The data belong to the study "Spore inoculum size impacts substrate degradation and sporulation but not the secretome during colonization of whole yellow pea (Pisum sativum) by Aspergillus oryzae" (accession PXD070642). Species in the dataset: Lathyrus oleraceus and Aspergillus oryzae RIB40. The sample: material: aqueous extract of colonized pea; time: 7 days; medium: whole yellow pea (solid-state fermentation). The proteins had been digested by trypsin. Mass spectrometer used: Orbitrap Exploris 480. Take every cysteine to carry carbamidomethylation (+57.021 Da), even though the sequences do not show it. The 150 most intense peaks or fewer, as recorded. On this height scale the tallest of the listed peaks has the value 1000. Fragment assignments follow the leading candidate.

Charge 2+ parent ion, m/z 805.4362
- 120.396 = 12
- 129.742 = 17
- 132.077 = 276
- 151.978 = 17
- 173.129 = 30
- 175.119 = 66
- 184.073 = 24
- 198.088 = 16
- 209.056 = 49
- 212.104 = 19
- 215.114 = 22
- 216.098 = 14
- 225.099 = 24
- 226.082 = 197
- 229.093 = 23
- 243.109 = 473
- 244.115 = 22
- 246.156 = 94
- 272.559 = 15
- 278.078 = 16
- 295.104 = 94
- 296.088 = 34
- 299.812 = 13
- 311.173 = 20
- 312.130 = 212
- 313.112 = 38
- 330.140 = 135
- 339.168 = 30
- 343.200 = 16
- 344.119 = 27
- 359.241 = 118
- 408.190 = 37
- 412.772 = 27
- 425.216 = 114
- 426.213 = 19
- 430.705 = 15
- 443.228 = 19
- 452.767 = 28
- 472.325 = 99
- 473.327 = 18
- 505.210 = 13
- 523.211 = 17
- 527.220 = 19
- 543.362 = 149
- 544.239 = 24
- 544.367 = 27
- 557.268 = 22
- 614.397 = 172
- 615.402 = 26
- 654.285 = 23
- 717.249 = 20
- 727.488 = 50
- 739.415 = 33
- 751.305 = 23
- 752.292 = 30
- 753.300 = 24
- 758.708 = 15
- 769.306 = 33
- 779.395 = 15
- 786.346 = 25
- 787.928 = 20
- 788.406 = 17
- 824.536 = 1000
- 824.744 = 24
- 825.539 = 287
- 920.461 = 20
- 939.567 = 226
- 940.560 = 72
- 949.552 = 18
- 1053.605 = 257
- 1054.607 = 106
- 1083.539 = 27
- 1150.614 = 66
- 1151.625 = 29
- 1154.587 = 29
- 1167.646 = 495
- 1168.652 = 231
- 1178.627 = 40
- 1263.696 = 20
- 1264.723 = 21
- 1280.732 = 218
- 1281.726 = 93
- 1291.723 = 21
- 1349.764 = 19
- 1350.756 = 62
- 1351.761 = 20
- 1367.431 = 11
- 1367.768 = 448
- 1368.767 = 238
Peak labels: 175.119: y1, 246.156: y2, 359.241: y3, 472.325: y4, 543.362: y5, 614.397: y6, 727.488: y7, 824.536: y8, 412.772: y8++, 939.567: y9, 1053.605: y10, 1167.646: y11, 1280.732: y12, 1367.768: y13, 243.109: b2, 330.140: b3, 443.228: b4, 557.268: b5, 786.346: b7, 1150.614: y11-NH3, 1263.696: y12-NH3, 1349.764: y13-H2O, 739.415: y14-H2O++, 225.099: b2-H2O, 226.082: b2-NH3, 312.130: b3-H2O, 313.112: b3-NH3, 425.216: b4-H2O, 654.285: b6-NH3, 769.306: b7-NH3, 215.114: a2, 198.088: QS-H2O internal, 216.098: QS internal, 229.093: NN internal, 344.119: NND internal, 244.115: b2 isotope, 473.327: y4 isotope, 544.367: y5 isotope, 615.402: y6 isotope, 825.539: y8 isotope, 1054.607: y10 isotope, 1151.625: y11-NH3 isotope, 1168.652: y11 isotope, 1281.726: y12 isotope, 1368.767: y13 isotope
Match: NQSLNNDPLAALLAR (confidence 99%)
Modified residues: none
Chemical formula: C68H116N22O23
Mass error: -0.3 ppm
Cleavages seen: 13 of 14
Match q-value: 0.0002
From protein: DNA, SC005 (AO090005000254, Q2USX2)
Location: 655-669
Observed mass: 1608.858 Da
Order not fixed by the main ion series: N1-Q2